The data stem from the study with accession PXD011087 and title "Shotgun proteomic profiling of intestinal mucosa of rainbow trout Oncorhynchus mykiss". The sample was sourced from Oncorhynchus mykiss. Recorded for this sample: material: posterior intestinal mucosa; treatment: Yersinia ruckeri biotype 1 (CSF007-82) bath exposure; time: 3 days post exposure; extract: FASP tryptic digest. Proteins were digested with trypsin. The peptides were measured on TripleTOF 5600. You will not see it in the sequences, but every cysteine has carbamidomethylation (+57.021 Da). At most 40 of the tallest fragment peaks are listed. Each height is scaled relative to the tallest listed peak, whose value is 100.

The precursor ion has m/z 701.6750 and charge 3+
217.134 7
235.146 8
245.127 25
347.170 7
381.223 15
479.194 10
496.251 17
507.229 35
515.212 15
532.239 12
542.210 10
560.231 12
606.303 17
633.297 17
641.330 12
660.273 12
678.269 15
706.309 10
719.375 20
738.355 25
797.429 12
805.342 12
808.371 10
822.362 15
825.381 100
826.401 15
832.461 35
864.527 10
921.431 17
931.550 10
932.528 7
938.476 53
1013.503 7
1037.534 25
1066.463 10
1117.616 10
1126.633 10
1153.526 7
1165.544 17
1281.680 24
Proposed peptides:
1) SSDGNVYVPFVISNQYSAR | fairly confident
PTMs: none | Elemental formula: C93H139N25O31 | Precursor error: -1.8 ppm | Bonds covered: 7 of 18 | Neutral mass: 2102.003 Da | Stretches of unproven order: S1-V6, Y7-V8, P9-F10, N14-Q15, Y16-R19
Identified fragments:
217.134 7 int PF-CO
235.146 8 ?
245.127 25 int PF
347.170 7 ?
381.223 15 ?
479.194 10 ?
496.251 17 y4
507.229 35 ?
515.212 15 ?
532.239 12 a6
542.210 10 b6-H2O
560.231 12 b6
606.303 17 y5-H2O
633.297 17 ?
641.330 12 y11 2+
660.273 12 ?
678.269 15 ?
706.309 10 ?
719.375 20 ?
738.355 25 y6
797.429 12 ?
805.342 12 b8-NH3
808.371 10 y7-NH3
822.362 15 b8
825.381 100 y7
826.401 15 ?
832.461 35 ?
864.527 10 ?
921.431 17 y8-NH3
931.550 10 ?
932.528 7 ?
938.476 53 y8
1013.503 7 ?
1037.534 25 y9
1066.463 10 b10
1117.616 10 ?
1126.633 10 ?
1153.526 7 ?
1165.544 17 b11
1281.680 24 y11